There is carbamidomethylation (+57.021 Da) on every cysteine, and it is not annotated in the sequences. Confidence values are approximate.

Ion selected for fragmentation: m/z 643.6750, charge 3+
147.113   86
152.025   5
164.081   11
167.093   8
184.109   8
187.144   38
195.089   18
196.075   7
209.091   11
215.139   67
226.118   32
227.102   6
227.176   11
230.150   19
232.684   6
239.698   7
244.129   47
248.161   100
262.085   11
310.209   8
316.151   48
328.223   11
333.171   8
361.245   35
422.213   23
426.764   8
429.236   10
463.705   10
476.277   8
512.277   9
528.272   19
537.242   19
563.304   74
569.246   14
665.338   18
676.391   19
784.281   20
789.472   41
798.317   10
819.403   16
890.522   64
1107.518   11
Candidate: KN[+0.9840]GGLGHM[+15.9949]NITLLSDITK - 90%
Molecular formula: C82H141N23O28S
Explained intensity: 81%
Source protein: Thioredoxin-dependent peroxide reductase, mitochondrial (Prdx3, P20108)
Protein positions: 150-167
Protein's organism: Mus musculus
Neutral mass: 1928.003 Da
Annotated peaks: 147.113 -> y1, 167.093 -> int(GH-CO), 187.144 -> int(IT-CO), 195.089 -> int(GH), 215.139 -> int(IT), 226.118 -> b2-H2O, 227.102 -> b2-NH3, 227.176 -> int(LL), 230.150 -> y2-H2O, 244.129 -> b2, 248.161 -> y2, 262.085 -> int(M[+15.9949]N), 316.151 -> int(LSD), 328.223 -> int(ITL), 333.171 -> b7(2+), 361.245 -> y3, 429.236 -> int(LLSD), 463.705 -> b9(2+), 476.277 -> y4, 528.272 -> b6, 563.304 -> y5, 665.338 -> b7, 676.391 -> y6, 789.472 -> y7, 890.522 -> y8

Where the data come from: Sample source (organism): Mus musculus. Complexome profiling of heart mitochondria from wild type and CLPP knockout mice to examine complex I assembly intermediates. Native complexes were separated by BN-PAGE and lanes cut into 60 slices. Sample details: material: heart mitochondria; extract: digitonin, BN-PAGE gel slices. The protease used was trypsin. Instrument of acquisition: Q Exactive. Fragments with a clear isotope pattern were recalculated as singly charged ions.